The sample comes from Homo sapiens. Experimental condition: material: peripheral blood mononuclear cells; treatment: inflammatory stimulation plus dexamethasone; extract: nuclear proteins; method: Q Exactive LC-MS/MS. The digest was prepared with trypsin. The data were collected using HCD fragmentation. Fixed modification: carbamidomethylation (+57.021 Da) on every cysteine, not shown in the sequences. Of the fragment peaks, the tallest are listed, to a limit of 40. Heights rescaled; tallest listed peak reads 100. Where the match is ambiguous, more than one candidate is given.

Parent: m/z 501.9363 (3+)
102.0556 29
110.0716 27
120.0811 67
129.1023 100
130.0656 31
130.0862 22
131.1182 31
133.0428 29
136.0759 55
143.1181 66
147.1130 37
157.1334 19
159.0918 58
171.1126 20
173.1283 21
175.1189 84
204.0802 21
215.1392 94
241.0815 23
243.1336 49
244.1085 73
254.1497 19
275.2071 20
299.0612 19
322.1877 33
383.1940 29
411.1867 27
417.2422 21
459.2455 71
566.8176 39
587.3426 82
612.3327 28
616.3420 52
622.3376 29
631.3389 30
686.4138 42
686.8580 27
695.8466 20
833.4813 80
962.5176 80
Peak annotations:
175.1189,y1
322.1877,y2
459.2455,y3
587.3426,y4
686.4138,y5
833.4813,y6
417.2422,y6^2
962.5176,y7
566.8176,y9^2
631.3389,y10^2
243.1336,b2
622.3376,y10-H2O^2
686.8580,y11-H2O^2
411.1867,b4-H2O
215.1392,a2
143.1181,int GI-CO
171.1126,int GI
102.0556,immonium E
110.0716,immonium H
120.0811,immonium F
Peptide matches:
* IEEGIEFVKHFR: near certain
Modified residues: none; Calculated mass: 1502.7882 Da; Error: -0.7 ppm; Matched intensity: 59%; From protein: Peptidylprolyl isomerase domain and WD repeat-containing protein 1 (PPWD1, Q96BP3)